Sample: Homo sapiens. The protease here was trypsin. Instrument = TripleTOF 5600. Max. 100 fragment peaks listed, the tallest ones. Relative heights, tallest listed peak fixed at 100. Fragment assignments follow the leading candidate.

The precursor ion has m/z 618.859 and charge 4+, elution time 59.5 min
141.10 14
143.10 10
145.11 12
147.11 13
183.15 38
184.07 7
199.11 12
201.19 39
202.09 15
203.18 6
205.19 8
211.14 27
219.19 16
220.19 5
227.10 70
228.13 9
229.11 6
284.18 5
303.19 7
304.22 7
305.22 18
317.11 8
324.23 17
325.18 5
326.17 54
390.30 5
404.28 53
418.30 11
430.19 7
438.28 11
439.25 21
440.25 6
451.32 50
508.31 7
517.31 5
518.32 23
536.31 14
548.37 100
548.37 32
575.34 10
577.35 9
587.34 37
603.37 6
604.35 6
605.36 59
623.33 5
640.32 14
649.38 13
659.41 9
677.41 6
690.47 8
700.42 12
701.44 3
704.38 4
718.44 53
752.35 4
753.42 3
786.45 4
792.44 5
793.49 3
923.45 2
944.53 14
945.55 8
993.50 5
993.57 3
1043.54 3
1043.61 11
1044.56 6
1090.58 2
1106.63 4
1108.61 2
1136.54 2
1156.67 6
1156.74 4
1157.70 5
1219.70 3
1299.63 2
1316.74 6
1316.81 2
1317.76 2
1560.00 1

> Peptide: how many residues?
Residues: 17.

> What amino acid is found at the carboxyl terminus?
Lysine, symbol K.

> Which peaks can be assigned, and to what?
451.32 → y1 +K(+304.21)
548.37 → y2 +P
677.41 → y3 +E
792.44 → y4 +D
440.25 → y5++ +S
1219.70 → y8 +ILN
1316.74 → y9 +P
404.28 → b1 +(+304.21)-V
518.32 → b2 +N
605.36 → b3 +S
718.44 → b4 +L
944.53 → b6 +PE
1043.61 → b7 +V
1156.67 → b8 +L
659.41 → y3-H2O
587.34 → b3-H2O
700.42 → b4-H2O
577.35 → a3
317.11 → int NSD
324.23 → int LPI
326.17 → int PEV
430.19 → int LNSD
536.31 → int PEVLP

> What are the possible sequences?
{"(+304.21)-VNSLPEVLPILNSDEPK(+304.21)": 0.99}

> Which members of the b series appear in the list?
b1, b2, b3, b4, b6, b7 and b8.

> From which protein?
Integrin alpha-6 (ITGA6, P23229), residues 636 to 652.

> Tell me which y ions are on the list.
y1, y2, y3, y4, y5, y8 and y9.

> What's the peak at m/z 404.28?
What appears at m/z 404.28 is b1, namely the first residue (V), charge 1+.